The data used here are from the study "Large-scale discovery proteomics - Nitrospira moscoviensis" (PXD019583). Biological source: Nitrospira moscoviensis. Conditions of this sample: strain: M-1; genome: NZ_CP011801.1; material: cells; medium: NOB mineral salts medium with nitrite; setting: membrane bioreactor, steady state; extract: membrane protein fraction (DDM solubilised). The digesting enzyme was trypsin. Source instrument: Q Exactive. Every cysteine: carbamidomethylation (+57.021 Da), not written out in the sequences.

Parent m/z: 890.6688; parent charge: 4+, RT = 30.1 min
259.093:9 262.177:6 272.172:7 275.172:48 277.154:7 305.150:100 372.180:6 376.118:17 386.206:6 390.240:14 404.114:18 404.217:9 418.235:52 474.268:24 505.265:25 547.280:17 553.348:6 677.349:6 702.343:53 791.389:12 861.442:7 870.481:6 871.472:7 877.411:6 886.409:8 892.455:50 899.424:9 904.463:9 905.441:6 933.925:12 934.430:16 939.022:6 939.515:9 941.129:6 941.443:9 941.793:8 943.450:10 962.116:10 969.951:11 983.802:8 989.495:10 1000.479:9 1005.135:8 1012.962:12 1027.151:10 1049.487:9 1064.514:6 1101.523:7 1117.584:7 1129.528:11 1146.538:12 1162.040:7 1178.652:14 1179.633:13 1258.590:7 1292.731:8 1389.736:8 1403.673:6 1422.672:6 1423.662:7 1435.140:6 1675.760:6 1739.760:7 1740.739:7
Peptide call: [+27.9949]-YLIEEGGIDRTM[+15.9949]ISAGGYADTRPVESNDTEAGK
How sure: low
Other contenders: none
Ion assignments: internal-EE 259.093; y3 275.172; a2 277.154; b2 305.150; internal-IEE 372.180; y4-H2O 386.206; a3 390.240; y4 404.217; b3 418.235; y5 505.265; b4 547.280; y13^2 702.343; y25^3 886.409; y18^2 933.925; y18^2 13C 934.430; y28^3 962.116; b9-H2O 1000.479; y29^3 1005.135; y20^2 1012.962; y10 1049.487; b21^2 1129.528; y11 1146.538; b11-NH3 1258.590; y13 1403.673; b12 1422.672